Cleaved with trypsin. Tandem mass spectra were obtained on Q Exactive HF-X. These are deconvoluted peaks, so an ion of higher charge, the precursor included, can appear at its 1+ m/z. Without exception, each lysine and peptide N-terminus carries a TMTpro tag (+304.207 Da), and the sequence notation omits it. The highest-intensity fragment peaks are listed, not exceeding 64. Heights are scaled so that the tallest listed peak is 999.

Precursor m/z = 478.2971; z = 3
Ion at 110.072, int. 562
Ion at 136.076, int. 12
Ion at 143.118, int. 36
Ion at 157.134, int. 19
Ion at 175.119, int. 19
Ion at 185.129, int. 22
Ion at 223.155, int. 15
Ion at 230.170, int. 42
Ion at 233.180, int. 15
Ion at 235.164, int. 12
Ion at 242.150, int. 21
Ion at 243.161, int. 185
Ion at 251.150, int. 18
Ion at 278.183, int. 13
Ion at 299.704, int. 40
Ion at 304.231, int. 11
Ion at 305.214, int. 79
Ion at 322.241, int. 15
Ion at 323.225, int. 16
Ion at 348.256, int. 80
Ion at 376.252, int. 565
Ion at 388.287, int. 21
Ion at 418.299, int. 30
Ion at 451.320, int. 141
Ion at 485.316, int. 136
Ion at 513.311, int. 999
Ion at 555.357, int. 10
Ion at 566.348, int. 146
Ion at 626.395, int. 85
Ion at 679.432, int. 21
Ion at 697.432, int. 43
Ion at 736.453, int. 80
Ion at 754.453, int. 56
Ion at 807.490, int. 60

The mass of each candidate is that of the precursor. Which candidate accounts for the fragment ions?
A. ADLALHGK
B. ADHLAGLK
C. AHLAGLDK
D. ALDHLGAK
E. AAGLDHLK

Answer: C

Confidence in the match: 0.99
Fragment annotation: 513.31: b2; 376.25: b1; 110.07: imm. H; 566.35: y2; 451.32: y1; 485.32: a2; 626.40: b3; 736.45: y4; 348.26: a1; 305.21: cleaved tag; 807.49: y5; 754.45: b5; 697.43: b4; 185.13: LA internal; 242.15: LAG internal; 679.43: y3; 157.13: LA-CO internal; 251.15: HL internal; 223.16: HL-CO internal